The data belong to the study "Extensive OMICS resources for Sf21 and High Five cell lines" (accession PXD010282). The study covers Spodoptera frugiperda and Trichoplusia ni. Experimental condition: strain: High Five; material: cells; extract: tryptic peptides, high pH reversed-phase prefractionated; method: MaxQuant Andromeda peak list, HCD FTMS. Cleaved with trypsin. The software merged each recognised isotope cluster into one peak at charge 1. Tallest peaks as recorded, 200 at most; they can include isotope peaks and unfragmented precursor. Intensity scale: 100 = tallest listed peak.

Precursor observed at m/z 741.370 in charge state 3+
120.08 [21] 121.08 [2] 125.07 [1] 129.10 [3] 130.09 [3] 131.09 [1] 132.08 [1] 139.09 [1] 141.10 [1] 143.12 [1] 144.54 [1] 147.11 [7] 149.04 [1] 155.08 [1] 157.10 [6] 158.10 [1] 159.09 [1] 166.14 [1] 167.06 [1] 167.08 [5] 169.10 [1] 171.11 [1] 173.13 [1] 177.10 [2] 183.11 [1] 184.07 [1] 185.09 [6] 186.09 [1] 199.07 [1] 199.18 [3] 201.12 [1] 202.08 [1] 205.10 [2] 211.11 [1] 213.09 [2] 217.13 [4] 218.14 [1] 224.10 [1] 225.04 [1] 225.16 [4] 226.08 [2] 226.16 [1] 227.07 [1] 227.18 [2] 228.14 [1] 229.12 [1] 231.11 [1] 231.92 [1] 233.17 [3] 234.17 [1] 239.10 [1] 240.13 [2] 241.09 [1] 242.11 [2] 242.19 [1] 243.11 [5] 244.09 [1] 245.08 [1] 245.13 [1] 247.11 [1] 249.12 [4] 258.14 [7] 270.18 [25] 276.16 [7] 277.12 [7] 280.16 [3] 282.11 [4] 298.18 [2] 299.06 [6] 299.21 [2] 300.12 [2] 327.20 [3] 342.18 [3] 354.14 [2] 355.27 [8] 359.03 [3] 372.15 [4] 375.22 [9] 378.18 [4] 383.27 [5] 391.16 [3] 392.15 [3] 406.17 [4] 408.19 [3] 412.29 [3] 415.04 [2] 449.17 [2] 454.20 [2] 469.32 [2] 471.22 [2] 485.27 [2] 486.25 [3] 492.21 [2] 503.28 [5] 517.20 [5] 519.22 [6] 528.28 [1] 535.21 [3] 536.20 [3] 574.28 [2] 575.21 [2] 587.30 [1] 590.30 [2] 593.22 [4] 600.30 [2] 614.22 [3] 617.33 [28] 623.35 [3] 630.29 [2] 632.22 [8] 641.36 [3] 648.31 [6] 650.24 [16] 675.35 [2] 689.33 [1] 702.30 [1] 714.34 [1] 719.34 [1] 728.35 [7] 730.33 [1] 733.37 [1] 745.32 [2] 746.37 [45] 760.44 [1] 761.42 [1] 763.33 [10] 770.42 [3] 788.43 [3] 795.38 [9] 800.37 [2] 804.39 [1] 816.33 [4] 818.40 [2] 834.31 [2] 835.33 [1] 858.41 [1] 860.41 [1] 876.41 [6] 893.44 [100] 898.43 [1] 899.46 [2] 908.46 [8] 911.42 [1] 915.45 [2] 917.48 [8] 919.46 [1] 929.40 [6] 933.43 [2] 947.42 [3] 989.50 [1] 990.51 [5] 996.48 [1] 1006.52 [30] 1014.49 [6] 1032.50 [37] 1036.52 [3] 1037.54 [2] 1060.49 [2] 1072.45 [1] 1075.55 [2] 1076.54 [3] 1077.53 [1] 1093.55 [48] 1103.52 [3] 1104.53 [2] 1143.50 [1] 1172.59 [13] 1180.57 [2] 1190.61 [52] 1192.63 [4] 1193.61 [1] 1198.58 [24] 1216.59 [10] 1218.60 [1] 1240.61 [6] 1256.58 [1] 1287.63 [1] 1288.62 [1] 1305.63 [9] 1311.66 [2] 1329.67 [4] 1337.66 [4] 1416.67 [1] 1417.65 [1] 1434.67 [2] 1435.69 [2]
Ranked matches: {"VGIIGGSGFEDPSLFENQVEK": 0.99}
Modified residues: none
Molecular formula: C99H152N24O34
Calculated monoisotopic mass: 2221.0903 Da
Explained intensity: 74%
Bond coverage: 16 of 20
Protein match: S-methyl-5'-thioadenosine phosphorylase (LOC113499273, A0A7E5W4R3)
Assignments: y7 (893.44); y10 (1190.61); y9 (1093.55); y6 (746.37); b11 (1032.50); y8 (1006.52); y5 (617.33); b3 (270.18); b13-H2O (1198.58); Imm-F (120.08); y10-H2O (1172.59); b13 (1216.59); y11 (1305.63); y3 (375.22); b10 (917.48); a4 (355.27); y6-H2O (728.35); y1 (147.11); y2 (276.16); y2-H2O (258.14); internal FE (277.12); internal FENQ (519.22); y7-NH3 (876.41); b2 (157.10); internal PS (185.09); b11-H2O (1014.49); internal PS-H2O (167.08); y4 (503.28); b4 (383.27); internal NQ (243.11); b14 (1329.67); internal DPS-H2O (282.11); internal FE-CO (249.12); b9 (788.43); y1-NH3 (130.09); y9-NH3 (1076.54); y4-NH3 (486.25); b8 (641.36); internal II-CO (199.18); internal FED (392.15); b9-H2O (770.42); internal FEN (391.16); b8-H2O (623.35); a2 (129.10); internal PSL-H2O (280.16); internal NQV (342.18); internal ENQV (471.22); internal PSL (298.18); b10-H2O (899.46); y9-H2O (1075.55); internal GF (205.10); y5-NH3 (600.30); internal II (227.18); y12 (1434.67); internal EN-H2O (226.08); y4-H2O (485.27); internal GF-CO (177.10); Imm-F iso1 (121.08); internal DPS (300.12); internal GFED (449.17); b14-H2O (1311.66); internal DP (213.09); internal ED (245.08); y12-H2O (1416.67); y11-H2O (1287.63); a9 (760.44); internal ED-H2O (227.07); y17-H2O^2 (911.42); internal QV (228.14); internal SL-CO (173.13); internal GI (171.11); y8-NH3 (989.50); y12-NH3 (1417.65); internal EN (244.09); internal GGS-H2O (184.07); internal GI-CO (143.12); a3 (242.19); internal SL (201.12); internal PS iso1 (186.09); internal SL-H2O (183.11); internal GGS (202.08); internal VE-H2O (211.11); internal VE (229.12); b2 iso1 (158.10); y1-NH3 iso1 (131.09); b2-H2O (139.09)